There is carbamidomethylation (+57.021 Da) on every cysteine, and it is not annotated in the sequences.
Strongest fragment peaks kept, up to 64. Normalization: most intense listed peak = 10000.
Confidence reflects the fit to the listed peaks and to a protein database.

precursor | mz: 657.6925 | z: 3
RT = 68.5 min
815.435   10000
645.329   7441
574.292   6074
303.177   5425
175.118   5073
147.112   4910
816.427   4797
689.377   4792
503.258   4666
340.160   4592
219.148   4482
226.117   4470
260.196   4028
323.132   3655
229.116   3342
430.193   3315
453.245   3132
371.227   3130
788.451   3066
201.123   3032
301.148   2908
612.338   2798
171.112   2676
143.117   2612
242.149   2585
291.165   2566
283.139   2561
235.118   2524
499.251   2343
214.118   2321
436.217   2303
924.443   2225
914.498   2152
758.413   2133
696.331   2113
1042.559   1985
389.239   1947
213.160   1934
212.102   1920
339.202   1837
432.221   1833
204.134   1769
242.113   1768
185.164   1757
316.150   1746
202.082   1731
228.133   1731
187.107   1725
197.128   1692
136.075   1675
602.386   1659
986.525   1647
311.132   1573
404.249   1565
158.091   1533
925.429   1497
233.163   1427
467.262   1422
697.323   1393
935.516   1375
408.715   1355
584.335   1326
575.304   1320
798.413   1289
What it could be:
* NPQLQDLNIFVNSVEIK, probability 0.99
Mods: none
Molecular formula: C88H143N23O28
Theoretical neutral mass: 1970.0473 Da
Precursor mass error: +4.2 ppm
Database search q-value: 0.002
Neutral mass: 1970.056 Da
Residues whose order the peaks leave open: N1-P2, Q5-D6, L7-I9, N12-V14
Annotated peaks:
815.435   10000 (n/a)
645.329   7441 (n/a)
574.292   6074 (n/a)
303.177   5425 (n/a)
175.118   5073 (n/a)
147.112   4910 (y1)
816.427   4797 (n/a)
689.377   4792 (y6)
503.258   4666 (n/a)
340.160   4592 (b3)
219.148   4482 (n/a)
226.117   4470 (n/a)
260.196   4028 (y2)
323.132   3655 (b3-NH3)
229.116   3342 (n/a)
430.193   3315 (internal-NSVE)
453.245   3132 (b4)
371.227   3130 (y3-H2O)
788.451   3066 (y7)
201.123   3032 (n/a)
301.148   2908 (internal-VNS)
612.338   2798 (n/a)
171.112   2676 (n/a)
143.117   2612 (n/a)
242.149   2585 (n/a)
291.165   2566 (n/a)
283.139   2561 (internal-VNS-H2O)
235.118   2524 (n/a)
499.251   2343 (n/a)
214.118   2321 (n/a)
436.217   2303 (b4-NH3)
924.443   2225 (n/a)
914.498   2152 (n/a)
758.413   2133 (n/a)
696.331   2113 (b6)
1042.559   1985 (n/a)
389.239   1947 (y3)
213.160   1934 (n/a)
212.102   1920 (b2)
339.202   1837 (internal-PQL)
432.221   1833 (n/a)
204.134   1769 (n/a)
242.113   1768 (n/a)
185.164   1757 (n/a)
316.150   1746 (internal-SVE)
202.082   1731 (n/a)
228.133   1731 (n/a)
187.107   1725 (n/a)
197.128   1692 (n/a)
136.075   1675 (n/a)
602.386   1659 (n/a)
986.525   1647 (n/a)
311.132   1573 (n/a)
404.249   1565 (n/a)
158.091   1533 (n/a)
925.429   1497 (n/a)
233.163   1427 (n/a)
467.262   1422 (internal-PQLQ)
697.323   1393 (n/a)
935.516   1375 (y8)
408.715   1355 (n/a)
584.335   1326 (n/a)
575.304   1320 (n/a)
798.413   1289 (n/a)

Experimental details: Proteins were cut into peptides with trypsin. Fragment ions were generated by HCD.